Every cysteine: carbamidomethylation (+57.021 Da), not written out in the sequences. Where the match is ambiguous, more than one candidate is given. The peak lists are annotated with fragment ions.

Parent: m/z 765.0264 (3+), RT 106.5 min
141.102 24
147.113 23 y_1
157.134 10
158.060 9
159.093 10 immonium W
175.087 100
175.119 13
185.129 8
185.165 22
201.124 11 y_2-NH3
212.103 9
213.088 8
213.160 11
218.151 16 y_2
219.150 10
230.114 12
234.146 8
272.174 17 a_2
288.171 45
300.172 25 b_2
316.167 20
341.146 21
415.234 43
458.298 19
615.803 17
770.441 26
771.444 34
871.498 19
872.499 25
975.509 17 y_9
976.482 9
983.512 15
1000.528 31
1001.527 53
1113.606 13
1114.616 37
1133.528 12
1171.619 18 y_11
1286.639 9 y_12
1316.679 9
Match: LWMATM(ox)QEDPVASSHFIDAK (uncertain, 50%) / LWM(ox)ATMQEDPVASSHFIDAK (uncertain, 40%)
Source protein: Glutathione S-transferase omega-1 (Gsto1, Q9Z339)
Position in protein: 201-220
Taxon: Rattus norvegicus
Precursor neutral mass: 2292.057 Da

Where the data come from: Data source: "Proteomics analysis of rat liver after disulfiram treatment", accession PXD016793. The material is from Rattus norvegicus. Conditions of this sample: strain: Sprague-Dawley; material: liver; treatment: none (standard diet alone); dose: 0 mg/kg body weight; medium: standard diet; time: 12 weeks. The peptides result from digestion with trypsin. Instrument: Q Exactive (fragmentation by HCD).